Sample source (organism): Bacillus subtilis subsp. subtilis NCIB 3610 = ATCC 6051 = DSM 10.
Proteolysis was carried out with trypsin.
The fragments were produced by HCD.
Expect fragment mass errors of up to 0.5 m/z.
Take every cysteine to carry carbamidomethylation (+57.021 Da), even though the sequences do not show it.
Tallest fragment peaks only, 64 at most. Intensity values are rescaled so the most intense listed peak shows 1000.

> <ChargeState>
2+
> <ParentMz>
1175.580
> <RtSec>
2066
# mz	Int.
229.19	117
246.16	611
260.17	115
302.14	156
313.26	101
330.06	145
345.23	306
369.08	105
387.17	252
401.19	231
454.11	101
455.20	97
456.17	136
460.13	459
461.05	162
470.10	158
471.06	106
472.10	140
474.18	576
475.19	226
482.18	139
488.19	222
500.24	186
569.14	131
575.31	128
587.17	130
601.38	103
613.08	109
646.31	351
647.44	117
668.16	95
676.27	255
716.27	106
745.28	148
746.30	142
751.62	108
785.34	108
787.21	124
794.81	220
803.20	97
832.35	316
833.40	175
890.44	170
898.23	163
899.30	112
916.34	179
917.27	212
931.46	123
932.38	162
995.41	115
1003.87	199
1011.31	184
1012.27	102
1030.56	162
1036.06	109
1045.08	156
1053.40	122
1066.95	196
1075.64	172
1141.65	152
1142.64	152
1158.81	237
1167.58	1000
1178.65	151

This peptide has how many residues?
21 residues.

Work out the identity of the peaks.
246.16	y2
302.14	a3
330.06	b3
345.23	y3
369.08	b4-H2O
387.17	b4
460.13	a5
470.10	b5-H2O
474.18	y4
475.19	y4 isotope
488.19	b5
646.31	y6
647.44	y6 isotope
745.28	y7
832.35	y8
833.40	y8 isotope
931.46	y9
1053.40	b9
1141.65	y11

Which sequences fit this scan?
SNQGTCYNQRPIVSVGDEVVK
Match confidence: 99%